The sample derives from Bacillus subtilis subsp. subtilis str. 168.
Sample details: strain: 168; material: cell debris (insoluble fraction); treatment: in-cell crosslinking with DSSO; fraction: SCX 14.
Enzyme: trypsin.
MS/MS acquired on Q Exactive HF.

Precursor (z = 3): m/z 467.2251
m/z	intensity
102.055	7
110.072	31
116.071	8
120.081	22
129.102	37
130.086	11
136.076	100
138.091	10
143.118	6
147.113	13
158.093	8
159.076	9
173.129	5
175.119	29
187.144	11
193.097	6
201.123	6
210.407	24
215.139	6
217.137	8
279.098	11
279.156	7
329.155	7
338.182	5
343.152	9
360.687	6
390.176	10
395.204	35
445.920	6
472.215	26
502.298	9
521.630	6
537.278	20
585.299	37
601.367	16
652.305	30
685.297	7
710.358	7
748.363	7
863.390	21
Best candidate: AREDLYDAAGYR
Confidence: secure
Mods: none
Elemental formula: C60H90N18O21
Calculated mass: 1398.6528 Da
Matched intensity: 53%
Source protein: Uncharacterized lipoprotein YkyA (ykyA, P21884)
Position in protein: 208-219
Taxon: Bacillus subtilis
Stretches of unproven order: A1-D4
Matched peaks:
102.055	7	Imm-E
110.072	31	n/a
116.071	8	n/a
120.081	22	n/a
129.102	37	n/a
130.086	11	n/a
136.076	100	Imm-Y
138.091	10	n/a
143.118	6	n/a
147.113	13	n/a
158.093	8	y1-17
159.076	9	n/a
173.129	5	n/a
175.119	29	y1
187.144	11	n/a
193.097	6	n/a
201.123	6	n/a
210.407	24	n/a
215.139	6	n/a
217.137	8	n/a
279.098	11	int. YD
279.156	7	n/a
329.155	7	n/a
338.182	5	y2
343.152	9	n/a
360.687	6	n/a
390.176	10	n/a
395.204	35	y3
445.920	6	n/a
472.215	26	b4
502.298	9	n/a
521.630	6	n/a
537.278	20	y5
585.299	37	b5
601.367	16	n/a
652.305	30	y6
685.297	7	n/a
710.358	7	n/a
748.363	7	b6
863.390	21	b7